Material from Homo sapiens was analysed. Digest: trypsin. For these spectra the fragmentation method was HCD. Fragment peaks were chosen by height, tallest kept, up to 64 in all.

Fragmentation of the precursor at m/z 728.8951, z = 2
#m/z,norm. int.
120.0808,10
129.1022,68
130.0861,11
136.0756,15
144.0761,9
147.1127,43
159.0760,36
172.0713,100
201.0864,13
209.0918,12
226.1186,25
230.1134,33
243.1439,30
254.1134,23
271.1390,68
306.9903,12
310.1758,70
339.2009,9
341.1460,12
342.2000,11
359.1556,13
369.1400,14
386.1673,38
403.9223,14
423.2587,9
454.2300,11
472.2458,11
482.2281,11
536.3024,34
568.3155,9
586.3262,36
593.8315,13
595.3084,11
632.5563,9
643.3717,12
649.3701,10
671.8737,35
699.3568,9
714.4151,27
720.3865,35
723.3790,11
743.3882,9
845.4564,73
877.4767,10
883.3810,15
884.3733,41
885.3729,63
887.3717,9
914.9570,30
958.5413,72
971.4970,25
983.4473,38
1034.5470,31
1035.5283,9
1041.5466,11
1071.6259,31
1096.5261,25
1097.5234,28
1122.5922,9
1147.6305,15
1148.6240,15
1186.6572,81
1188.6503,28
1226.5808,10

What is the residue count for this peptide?
Peptide length = 12 residues.

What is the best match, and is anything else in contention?
1. NGVDLLMKYIYK	firm

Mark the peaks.
129.1022 = y1-H2O, 130.0861 = y1-NH3, 136.0756 = imm. Y, 144.0761 = a2, 147.1127 = y1, 172.0713 = b2, 243.1439 = a3, 254.1134 = b3-NH3, 271.1390 = b3, 310.1758 = y2, 342.2000 = int(DLL), 369.1400 = b4-NH3, 386.1673 = b4, 423.2587 = y3, 482.2281 = b5-NH3, 568.3155 = y4-H2O, 586.3262 = y4, 593.8315 = y9++, 595.3084 = b6-NH3, 643.3717 = y10++, 671.8737 = y11++, 714.4151 = y5, 720.3865 = precursor-NH3++, 845.4564 = y6, 958.5413 = y7, 1034.5470 = b9, 1071.6259 = y8, 1147.6305 = b10, 1148.6240 = b10 isotope, 1186.6572 = y9

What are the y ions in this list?
y1, y2, y3, y4, y5, y6, y7, y8, y9, y10 and y11.